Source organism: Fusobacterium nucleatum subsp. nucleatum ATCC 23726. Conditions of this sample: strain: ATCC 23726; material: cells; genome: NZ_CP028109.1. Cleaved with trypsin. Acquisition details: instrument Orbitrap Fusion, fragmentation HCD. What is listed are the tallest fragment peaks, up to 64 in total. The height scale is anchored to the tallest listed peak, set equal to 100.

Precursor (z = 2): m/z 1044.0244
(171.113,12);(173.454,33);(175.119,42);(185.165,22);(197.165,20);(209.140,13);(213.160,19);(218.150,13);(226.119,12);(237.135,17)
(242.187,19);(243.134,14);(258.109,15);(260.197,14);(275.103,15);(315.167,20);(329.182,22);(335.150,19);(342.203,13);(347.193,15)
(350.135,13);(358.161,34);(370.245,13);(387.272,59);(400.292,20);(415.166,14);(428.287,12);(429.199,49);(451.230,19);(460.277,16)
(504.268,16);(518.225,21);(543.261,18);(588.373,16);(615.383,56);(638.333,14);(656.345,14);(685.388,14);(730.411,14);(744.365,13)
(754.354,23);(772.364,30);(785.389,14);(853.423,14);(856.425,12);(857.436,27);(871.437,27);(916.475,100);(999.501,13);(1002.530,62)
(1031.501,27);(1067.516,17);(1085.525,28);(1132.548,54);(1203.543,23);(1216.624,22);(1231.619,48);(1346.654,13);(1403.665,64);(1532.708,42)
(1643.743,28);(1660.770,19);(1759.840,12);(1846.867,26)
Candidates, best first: {"EYGVSVHVVDPMADKIEAK": "90%"}
Modified residues: none; Molecular formula: C92H147N23O30S; Calculated mass: 2086.0405 Da; Share of listed intensity explained: 30%; Protein: Nucleotide sugar dehydrogenase (wbtE, D5RFH2); Position in protein: 344-362; Observed mass: 2086.034 Da
Assigned peaks: y2 at 218.15 | y3 at 347.19 | y4 at 460.28 | y5 at 588.37 | y9 at 1002.53 | y11 at 1216.62 | b3 at 350.14 | b7 at 772.36 | b8 at 871.44 | b10 at 1085.53 | y3-18 at 329.18 | y6-18 at 685.39 | b2-18 at 275.10 | b5-18 at 518.23 | b7-18 at 754.35 | b8-18 at 853.42 | b10-18 at 1067.52 | a7 at 744.37 | internal ADK at 315.17 | internal DPMA at 415.17 | internal HVVD at 451.23 | internal PMADK at 543.26 | internal PMADKI at 656.35
Apparently also in the isolation window: KISVQEGDVTDGEDLDLVR [z=2] - y1 at 175.12 | b2 at 242.19 | y3 at 387.27 | b4 at 428.29 | y5 at 615.38 | y6 at 730.41 | b8 at 857.44 | y8 at 916.48 | y9 at 1031.50 | y10 at 1132.55 | y11 at 1231.62 | y13 at 1403.67 | y14 at 1532.71 | y15 at 1660.77 | y16 at 1759.84 | y17 at 1846.87